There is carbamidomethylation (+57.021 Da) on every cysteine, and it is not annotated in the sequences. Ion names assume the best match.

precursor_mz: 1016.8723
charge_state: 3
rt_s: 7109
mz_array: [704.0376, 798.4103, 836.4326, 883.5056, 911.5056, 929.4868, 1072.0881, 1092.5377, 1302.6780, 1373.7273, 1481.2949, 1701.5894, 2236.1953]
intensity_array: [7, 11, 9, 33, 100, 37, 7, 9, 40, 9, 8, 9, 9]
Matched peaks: 929.49 y8 | 1092.54 y9 | 1302.68 y11 | 1373.73 y12 | 836.43 y15++ | 798.41 b7 | 911.51 b8 | 883.51 a8
Proposed peptide: RNTNAQLIPPSANGLQAPIYPPTNFTPR
Confidence: fairly confident
Modifications: none; Chemical formula: C136H214N40O40; Calculated mass: 3047.5941 Da; Bonds covered: 7 of 27; Observed mass: 3047.595 Da; Residues whose order the peaks leave open: R1-L7, P9-N13, G14-Q16, P18-I19, P21-R28

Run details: Sample conditions: organism: Helicobacter pylori. The digestion used trypsin.